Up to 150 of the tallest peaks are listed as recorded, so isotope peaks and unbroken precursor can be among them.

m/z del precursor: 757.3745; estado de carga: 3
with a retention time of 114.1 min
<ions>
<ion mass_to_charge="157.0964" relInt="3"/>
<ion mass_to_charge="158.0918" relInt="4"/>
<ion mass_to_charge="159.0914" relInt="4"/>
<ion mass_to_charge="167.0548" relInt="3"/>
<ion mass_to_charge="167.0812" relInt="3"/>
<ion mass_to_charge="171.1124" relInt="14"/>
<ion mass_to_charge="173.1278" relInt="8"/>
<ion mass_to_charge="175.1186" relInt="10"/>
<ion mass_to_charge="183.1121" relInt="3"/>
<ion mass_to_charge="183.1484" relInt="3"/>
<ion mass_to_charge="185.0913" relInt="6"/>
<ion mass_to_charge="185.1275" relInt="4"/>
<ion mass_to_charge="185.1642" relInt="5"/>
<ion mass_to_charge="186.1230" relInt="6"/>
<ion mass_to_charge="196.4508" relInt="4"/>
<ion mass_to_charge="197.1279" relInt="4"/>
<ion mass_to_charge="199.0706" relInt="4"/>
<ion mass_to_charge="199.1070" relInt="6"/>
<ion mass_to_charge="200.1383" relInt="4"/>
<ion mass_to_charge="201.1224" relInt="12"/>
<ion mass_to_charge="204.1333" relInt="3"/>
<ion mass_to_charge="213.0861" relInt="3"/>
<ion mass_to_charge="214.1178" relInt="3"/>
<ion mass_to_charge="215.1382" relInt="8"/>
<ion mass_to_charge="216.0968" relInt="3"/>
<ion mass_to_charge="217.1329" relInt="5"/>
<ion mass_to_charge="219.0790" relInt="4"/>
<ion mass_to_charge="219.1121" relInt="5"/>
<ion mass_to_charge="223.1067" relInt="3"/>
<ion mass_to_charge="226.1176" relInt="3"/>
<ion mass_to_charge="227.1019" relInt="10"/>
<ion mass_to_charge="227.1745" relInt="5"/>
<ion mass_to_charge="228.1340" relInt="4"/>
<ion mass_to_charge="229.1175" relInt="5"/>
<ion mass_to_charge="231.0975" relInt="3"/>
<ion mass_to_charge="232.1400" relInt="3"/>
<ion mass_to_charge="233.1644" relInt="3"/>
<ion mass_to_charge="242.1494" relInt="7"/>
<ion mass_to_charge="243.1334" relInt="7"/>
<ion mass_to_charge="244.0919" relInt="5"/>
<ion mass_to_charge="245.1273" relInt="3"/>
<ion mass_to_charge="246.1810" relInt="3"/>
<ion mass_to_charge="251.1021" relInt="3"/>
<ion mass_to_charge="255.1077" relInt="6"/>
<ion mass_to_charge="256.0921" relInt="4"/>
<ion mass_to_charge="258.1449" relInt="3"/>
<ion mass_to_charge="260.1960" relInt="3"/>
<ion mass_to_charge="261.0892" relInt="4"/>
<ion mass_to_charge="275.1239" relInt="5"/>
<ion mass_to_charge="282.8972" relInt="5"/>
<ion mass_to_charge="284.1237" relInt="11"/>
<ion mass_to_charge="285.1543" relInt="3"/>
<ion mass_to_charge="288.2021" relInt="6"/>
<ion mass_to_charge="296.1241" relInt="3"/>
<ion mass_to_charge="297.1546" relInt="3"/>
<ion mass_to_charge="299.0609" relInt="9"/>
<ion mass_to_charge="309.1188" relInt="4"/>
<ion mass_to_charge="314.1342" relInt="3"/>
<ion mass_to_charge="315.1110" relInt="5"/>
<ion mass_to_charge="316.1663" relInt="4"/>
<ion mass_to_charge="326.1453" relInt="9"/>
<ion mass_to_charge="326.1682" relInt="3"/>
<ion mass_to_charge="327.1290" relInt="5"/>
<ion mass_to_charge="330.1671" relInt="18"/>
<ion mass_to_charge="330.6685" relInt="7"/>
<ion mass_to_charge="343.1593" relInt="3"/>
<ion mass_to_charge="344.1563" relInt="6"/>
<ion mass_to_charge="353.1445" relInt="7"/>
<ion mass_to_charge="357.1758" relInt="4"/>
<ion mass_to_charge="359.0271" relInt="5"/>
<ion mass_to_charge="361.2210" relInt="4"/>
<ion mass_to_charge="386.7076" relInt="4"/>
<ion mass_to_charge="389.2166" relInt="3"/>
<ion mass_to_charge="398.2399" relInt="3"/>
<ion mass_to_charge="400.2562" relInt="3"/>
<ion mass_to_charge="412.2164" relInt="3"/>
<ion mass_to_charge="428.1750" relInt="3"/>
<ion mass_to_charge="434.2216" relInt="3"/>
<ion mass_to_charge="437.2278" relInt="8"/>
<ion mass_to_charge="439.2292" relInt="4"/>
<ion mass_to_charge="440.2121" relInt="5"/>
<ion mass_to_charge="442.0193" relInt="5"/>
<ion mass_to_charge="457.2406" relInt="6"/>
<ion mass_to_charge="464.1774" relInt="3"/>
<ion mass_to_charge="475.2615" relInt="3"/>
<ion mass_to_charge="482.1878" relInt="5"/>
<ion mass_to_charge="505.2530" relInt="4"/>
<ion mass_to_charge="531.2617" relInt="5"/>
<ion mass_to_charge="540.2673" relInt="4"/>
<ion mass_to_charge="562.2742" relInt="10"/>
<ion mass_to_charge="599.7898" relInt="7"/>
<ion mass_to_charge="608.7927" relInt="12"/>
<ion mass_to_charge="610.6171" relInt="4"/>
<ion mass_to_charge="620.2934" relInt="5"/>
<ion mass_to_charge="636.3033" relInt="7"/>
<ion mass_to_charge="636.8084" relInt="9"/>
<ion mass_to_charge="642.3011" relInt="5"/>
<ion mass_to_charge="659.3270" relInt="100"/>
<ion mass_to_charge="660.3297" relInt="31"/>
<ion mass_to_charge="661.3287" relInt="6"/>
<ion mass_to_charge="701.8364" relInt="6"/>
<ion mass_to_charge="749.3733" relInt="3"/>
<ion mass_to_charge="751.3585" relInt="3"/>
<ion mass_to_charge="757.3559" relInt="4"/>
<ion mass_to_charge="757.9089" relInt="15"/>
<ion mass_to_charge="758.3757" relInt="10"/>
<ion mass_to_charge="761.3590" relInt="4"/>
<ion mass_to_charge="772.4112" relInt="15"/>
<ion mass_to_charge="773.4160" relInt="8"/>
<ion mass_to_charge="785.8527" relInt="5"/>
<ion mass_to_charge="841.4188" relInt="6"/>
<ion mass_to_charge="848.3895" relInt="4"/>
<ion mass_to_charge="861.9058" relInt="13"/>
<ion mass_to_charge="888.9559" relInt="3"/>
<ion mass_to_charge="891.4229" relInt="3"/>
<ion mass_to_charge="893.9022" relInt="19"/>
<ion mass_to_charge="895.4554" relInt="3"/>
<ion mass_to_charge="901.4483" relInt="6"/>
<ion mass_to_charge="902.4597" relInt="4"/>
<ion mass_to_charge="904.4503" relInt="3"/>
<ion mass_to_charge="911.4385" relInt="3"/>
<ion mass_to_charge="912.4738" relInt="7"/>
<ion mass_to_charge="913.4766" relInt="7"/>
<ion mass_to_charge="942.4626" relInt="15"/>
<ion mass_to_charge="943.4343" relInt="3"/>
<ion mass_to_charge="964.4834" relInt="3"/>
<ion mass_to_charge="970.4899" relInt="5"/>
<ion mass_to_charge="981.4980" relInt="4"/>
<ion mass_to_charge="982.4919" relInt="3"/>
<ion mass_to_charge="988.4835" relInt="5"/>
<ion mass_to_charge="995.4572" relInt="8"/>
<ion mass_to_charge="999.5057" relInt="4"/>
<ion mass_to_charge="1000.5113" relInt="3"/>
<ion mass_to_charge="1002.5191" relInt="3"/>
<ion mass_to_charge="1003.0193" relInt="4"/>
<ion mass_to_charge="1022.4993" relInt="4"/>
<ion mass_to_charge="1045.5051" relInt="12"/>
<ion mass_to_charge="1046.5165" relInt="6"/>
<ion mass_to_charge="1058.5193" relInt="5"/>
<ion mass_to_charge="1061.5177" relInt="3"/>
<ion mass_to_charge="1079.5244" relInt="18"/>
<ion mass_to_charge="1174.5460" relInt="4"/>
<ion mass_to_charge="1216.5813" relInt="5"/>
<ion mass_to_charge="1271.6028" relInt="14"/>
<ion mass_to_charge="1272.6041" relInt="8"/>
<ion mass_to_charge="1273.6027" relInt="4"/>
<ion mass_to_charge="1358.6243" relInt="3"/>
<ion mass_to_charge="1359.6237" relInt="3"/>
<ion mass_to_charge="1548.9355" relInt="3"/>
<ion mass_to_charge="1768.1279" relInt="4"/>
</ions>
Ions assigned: 659.3270 = y6; 660.3297 = y6 13C; 1079.5244 = b11-NH3; 330.1671 = y6²⁺; 772.4112 = y7; 1271.6028 = y12; 171.1124 = LG internal; 1045.5051 = y10; 284.1237 = PEG internal; 227.1019 = PE internal; 562.2742 = y5; 175.1186 = y1; 326.1453 = b4-H2O; 636.8084 = y12²⁺ 13C; 1272.6041 = y12 13C; 773.4160 = y7 13C; 215.1382 = LE-CO internal; 243.1334 = LE internal; 912.4738 = b9; 636.3033 = y12²⁺; 330.6685 = y6²⁺ 13C; 913.4766 = b9 13C; 344.1563 = b4; 255.1077 = b3-H2O; 1046.5165 = y10 13C; 661.3287 = y6 13C2; 901.4483 = y8; 457.2406 = b5; 185.0913 = SP internal; 199.1070 = PE-CO internal; 186.1230 = NV-CO internal; 642.3011 = y6-NH3; 244.0919 = EN internal; 988.4835 = y9; 440.2121 = b5-NH3; 315.1110 = PGC[Carbamidomethyl] internal; 327.1290 = b4-NH3; 227.1745 = IL internal; 1174.5460 = y11; 439.2292 = b5-H2O; 1273.6027 = y12 13C2; 158.0918 = y1-NH3; 185.1275 = AI internal; 505.2530 = y4; 999.5057 = b10; 902.4597 = y8 13C; 357.1758 = LEN internal; 981.4980 = b10-H2O; 386.7076 = y7²⁺; 256.0921 = b3-NH3; 296.1241 = SPE-H2O internal; 1359.6237 = y13 13C; 1000.5113 = b10 13C; 232.1400 = y2; 216.0968 = EN-CO internal; 1358.6243 = y13; 343.1593 = ENV internal; 157.0964 = SP-CO internal; 895.4554 = b9-NH3; 167.0812 = SP-H2O internal; 314.1342 = SPE internal; 214.1178 = NV internal
Ranked matches:
1. NGTAILENVSPEGSELPGC[Carbamidomethyl]LGR (confidence 99%)
Modifications: carbamidomethylation on C19 | Chemical formula: C94H156N28O35S | Calculated mass: 2269.1009 Da | Cleavages seen: 14 of 21 | Protein: N-acylglucosamine 2-epimerase (RENBP, A0A671Y073) | Location: 245-266 | Observed mass: 2269.102 Da | Order taken from the database: N1-A4, L6-V9, C19-L20

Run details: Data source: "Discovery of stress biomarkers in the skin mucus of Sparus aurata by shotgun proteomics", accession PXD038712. Sample from Sparus aurata. Sample details: material: skin mucus; treatment: repeated net-handling. Proteolysis: trypsin. Instrument = Q Exactive.